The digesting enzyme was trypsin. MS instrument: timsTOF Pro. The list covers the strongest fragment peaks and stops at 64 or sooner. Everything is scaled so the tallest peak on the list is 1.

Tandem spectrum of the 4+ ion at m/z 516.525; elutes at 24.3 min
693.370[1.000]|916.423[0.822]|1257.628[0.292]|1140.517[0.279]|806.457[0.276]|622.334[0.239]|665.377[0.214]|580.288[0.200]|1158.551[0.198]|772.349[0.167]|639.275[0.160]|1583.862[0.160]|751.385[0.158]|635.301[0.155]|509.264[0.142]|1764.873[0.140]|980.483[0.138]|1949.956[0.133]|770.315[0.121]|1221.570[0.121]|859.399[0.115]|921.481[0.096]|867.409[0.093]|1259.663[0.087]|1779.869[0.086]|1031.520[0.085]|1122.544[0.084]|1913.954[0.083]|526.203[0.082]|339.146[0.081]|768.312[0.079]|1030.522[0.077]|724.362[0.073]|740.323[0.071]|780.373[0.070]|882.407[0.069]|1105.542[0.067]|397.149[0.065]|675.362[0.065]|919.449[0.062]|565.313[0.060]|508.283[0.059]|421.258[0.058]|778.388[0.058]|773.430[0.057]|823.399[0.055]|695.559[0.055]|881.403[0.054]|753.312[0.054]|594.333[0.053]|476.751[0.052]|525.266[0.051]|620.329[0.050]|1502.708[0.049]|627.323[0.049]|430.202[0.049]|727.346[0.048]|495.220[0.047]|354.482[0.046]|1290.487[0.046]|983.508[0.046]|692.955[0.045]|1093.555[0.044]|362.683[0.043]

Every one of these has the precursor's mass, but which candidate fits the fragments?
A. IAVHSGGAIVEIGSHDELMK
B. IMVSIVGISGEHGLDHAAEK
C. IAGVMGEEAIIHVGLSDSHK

The peptide is IAVHSGGAIVEIGSHDELMK (A). Matched ions (b and y): 15 for A, 1 for B and 2 for C.

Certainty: firm, 99%
Annotation: 397.15 (internal GSHD); 421.26 (b4+); 430.20 (y7++); 495.22 (internal HDEL); 508.28 (b5+); 565.31 (b6+); 622.33 (b7+); 635.30 (y5+); 665.38 (a8+); 675.36 (b8-H2O+); 693.37 (b8+); 778.39 (y15++); 806.46 (b9+); 859.40 (y7+); 916.42 (y8+); 1140.52 (y10-H2O+); 1158.55 (y10+); 1257.63 (y11+); 1779.87 (y17+); 1949.96 (y19+)